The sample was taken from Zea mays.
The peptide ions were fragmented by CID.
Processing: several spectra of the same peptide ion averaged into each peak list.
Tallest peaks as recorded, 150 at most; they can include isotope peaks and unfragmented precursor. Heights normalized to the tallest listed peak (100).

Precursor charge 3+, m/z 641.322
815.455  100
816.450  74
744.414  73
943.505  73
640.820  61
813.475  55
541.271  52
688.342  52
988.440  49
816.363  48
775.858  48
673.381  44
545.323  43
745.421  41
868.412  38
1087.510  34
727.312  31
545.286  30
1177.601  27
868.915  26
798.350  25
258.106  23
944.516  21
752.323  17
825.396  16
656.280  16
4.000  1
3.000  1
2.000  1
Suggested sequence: DAADSTLAAYQAAQDIAVK
ID confidence: high
Could also be: -
Modified residues: none; Elemental formula: C82H132N22O31; Calculated mass: 1920.9429 Da; Residues the ladder does not order: D1-A3, D4-A8, D15-K19
Ion assignments: 545.32 -> y5; 673.38 -> y6 +Q; 744.41 -> y7 +A; 815.46 -> y8 +A; 943.51 -> y9 +Q; 1177.60 -> y11 +AY; 258.11 -> b3 +DAA; 816.36 -> b9; 656.28 -> b7-H2O; 727.31 -> b8-H2O; 798.35 -> b9-H2O; 745.42 -> y7+i; 816.45 -> y8+i; 944.52 -> y9+i